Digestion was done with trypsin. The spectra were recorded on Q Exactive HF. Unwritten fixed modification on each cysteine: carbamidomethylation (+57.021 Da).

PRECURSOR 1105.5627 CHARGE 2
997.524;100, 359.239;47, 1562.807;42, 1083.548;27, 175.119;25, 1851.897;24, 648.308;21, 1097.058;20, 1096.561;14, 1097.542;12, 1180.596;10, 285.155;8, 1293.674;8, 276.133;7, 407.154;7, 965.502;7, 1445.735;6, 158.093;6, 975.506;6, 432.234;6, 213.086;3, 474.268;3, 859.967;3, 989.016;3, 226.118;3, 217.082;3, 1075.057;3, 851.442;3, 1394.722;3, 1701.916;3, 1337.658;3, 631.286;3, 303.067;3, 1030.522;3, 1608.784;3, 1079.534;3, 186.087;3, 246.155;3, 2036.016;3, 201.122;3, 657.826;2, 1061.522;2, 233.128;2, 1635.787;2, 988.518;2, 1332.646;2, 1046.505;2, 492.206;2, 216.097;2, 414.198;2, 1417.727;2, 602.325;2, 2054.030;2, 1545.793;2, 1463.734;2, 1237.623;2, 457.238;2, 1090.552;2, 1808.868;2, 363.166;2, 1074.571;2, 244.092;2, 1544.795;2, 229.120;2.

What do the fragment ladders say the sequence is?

The 2+ precursor ion, m/z 1105.5627, has neutral mass 2209.111 Da.

Take water plus a proton (19.018) as the start and read the y series from the C-terminus:
y1 175.119: +156.101 = R
y2 246.155: +71.036 = A
y3 359.239: +113.084 = L/I
y4 474.268: +115.029 = D
y5 602.325: +128.057 = Q
y? 965.502: +363.177 = a gap of unknown composition
y? 1079.534: +114.032 = N
y? 1180.596: +101.062 = T
y? 1293.674: +113.078 = L/I
y? 1394.722: +101.048 = T
y? 1562.807: +168.085 = a gap that may be A + P (this step gives no order)
The last y ion falls 647.31 short of MH+, which corresponds to a gap of unknown composition

The b series goes from the N-terminus, and its starting value is a proton (1.007):
b2 217.082: +216.075 = a gap that may be D + T, or E + S (this step gives no order)
b4 492.206: +275.124 = a gap that may be F + Q, or K + M(+15.99) (this step gives no order)
b5 648.308: +156.102 = R
b? 1030.522: +382.214 = a gap of unknown composition
b? 1332.646: +302.124 = a gap of unknown composition
b? 1445.735: +113.089 = L/I
b? 1608.784: +163.049 = Y

The complement of y 965.502 lies 87.02 from b 1332.646: S

Sequence with mass gaps: [216.075][275.124]R[168.085]TLTNSLYQDLAR. L = Leu or Ile.

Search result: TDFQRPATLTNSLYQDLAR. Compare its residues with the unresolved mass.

TD weighs 216.075, for the gap of 216.075.
FQ weighs 275.127, for the gap of 275.124.
PA weighs 168.090, for the gap of 168.085.
Calculated mass 2209.113 Da; observed 2209.111 Da.

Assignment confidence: secure, 99%
Interpreted peaks: [(175.119, "y(1)"), (246.155, "y(2)"), (359.239, "y(3)"), (474.268, "y(4)"), (602.325, "y(5)"), (965.502, "y(8)"), (1079.534, "y(9)"), (1180.596, "y(10)"), (1293.674, "y(11)"), (1394.722, "y(12)"), (1562.807, "y(14)"), (859.967, "y(15)²⁺"), (997.524, "y(17)²⁺"), (217.082, "b(2)"), (492.206, "b(4)"), (648.308, "b(5)"), (1030.522, "b(9)"), (1332.646, "b(12)"), (1445.735, "b(13)"), (1608.784, "b(14)"), (1851.897, "b(16)"), (2036.016, "b(18)"), (158.093, "y(1)-NH3"), (457.238, "y(4)-NH3"), (1061.522, "y(9)-H2O"), (1544.795, "y(14)-H2O"), (1545.793, "y(14)-NH3"), (851.442, "y(15)-NH3²⁺"), (988.518, "y(17)-H2O²⁺"), (989.016, "y(17)-NH3²⁺"), (631.286, "b(5)-NH3"), (657.826, "b(12)-H2O²⁺"), (1096.561, "p-H2O²⁺"), (1097.058, "p-NH3²⁺"), (201.122, "internal SL"), (216.097, "internal TN"), (229.120, "internal DL"), (244.092, "internal QD"), (276.133, "internal FQ"), (407.154, "internal YQD"), (432.234, "internal FQR")]